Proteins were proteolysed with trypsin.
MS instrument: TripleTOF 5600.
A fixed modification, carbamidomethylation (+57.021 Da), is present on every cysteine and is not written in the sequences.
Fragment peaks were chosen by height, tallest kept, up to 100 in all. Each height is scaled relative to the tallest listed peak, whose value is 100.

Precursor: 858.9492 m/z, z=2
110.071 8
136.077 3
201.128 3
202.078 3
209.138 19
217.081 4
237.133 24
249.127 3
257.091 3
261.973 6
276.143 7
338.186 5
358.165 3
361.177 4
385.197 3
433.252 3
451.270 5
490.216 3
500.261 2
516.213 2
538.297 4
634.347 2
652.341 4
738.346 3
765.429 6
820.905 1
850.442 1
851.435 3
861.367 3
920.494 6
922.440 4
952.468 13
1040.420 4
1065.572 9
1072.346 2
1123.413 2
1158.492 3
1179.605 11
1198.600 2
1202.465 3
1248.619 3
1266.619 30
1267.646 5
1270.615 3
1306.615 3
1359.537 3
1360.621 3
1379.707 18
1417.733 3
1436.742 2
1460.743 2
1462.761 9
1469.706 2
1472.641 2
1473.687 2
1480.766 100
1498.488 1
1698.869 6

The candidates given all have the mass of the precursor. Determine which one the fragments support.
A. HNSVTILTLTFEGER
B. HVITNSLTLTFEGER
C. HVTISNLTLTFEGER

C
For the b and y ions, the match counts are 8 for A, 12 for B and 16 for C.

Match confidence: high
Annotation: 361.177 y3, 490.216 y4, 738.346 y6, 851.435 y7, 952.468 y8, 1065.572 y9, 1179.605 y10, 1266.619 y11, 1379.707 y12, 1480.766 y13, 237.133 b2, 338.186 b3, 451.270 b4, 538.297 b5, 652.341 b6, 765.429 b7, 1248.619 y11-H2O, 1462.761 y13-H2O, 433.252 b4-H2O, 209.138 a2, 850.442 precursor-NH3 2+, 110.071 imm H